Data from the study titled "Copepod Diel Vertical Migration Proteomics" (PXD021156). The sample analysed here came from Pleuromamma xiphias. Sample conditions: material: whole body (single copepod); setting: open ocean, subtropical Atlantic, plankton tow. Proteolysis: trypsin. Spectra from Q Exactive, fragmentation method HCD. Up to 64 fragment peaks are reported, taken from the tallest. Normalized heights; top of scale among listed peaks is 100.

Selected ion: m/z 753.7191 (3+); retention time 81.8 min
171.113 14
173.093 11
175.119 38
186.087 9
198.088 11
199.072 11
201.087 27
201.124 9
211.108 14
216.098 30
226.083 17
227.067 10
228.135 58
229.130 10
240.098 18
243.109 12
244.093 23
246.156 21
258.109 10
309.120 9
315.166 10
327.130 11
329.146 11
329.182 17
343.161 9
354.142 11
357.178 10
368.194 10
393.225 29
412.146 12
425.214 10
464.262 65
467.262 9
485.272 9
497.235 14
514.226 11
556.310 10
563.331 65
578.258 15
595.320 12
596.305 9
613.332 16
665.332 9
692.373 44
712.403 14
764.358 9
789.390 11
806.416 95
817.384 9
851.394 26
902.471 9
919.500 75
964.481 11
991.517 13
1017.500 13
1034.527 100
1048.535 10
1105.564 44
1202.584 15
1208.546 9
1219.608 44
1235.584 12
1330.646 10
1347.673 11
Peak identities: none made
Putative peptide: no confident match
Precursor neutral mass: 2258.135 Da